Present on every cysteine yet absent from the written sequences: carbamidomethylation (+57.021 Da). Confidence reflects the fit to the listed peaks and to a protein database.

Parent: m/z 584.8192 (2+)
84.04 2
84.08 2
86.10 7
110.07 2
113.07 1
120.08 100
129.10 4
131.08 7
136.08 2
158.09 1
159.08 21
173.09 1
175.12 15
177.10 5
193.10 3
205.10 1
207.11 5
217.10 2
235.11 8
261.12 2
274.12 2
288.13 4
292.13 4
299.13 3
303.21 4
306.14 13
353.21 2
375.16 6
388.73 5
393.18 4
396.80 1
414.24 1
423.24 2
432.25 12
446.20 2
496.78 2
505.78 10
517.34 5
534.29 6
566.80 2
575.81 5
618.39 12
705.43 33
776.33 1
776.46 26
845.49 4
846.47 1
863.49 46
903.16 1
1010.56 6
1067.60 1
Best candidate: TGFSASTTIKR (prob. 99%)
Calculated monoisotopic mass: 1167.6248 Da; Protein: YceI-family periplasmic protein (CCNA_03503, A0A0H3CBR8); Residues: 176-186; Organism: Caulobacter vibrioides; Order not shown by the fragments: T8-I9
Peak labels:
84.04 2 none
84.08 2 immonium K-17
86.10 7 immonium L/I
110.07 2 none
113.07 1 none
120.08 100 immonium F
129.10 4 none
131.08 7 a2
136.08 2 none
158.09 1 y1-17
159.08 21 b2
173.09 1 none
175.12 15 y1
177.10 5 internal GF-28
193.10 3 none
205.10 1 internal GF
207.11 5 internal FS-28
217.10 2 internal FS-18
235.11 8 internal FS
261.12 2 none
274.12 2 internal GFS-18
288.13 4 b3-18
292.13 4 internal GFS
299.13 3 none
303.21 4 y2
306.14 13 b3
353.21 2 y6^2
375.16 6 b4-18
388.73 5 y7^2
393.18 4 b4
396.80 1 none
414.24 1 none
423.24 2 y8-18^2
432.25 12 y8^2
446.20 2 b5-18
496.78 2 y9-18^2
505.78 10 y9^2
517.34 5 y4
534.29 6 y10^2
566.80 2 none
575.81 5 precursor-18^2
618.39 12 y5
705.43 33 y6
776.33 1 none
776.46 26 y7
845.49 4 y8-18
846.47 1 y8-17
863.49 46 y8
903.16 1 none
1010.56 6 y9
1067.60 1 none

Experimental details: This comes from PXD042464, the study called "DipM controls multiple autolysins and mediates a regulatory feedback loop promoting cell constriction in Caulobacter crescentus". Derived from Caulobacter vibrioides. Recorded for this sample: strain: NA1000 derivative; material: cells; extract: anti-FLAG co-immunoprecipitation after formaldehyde crosslinking. Digestion: trypsin. Fragmentation by HCD; spectra measured on Q Exactive Plus.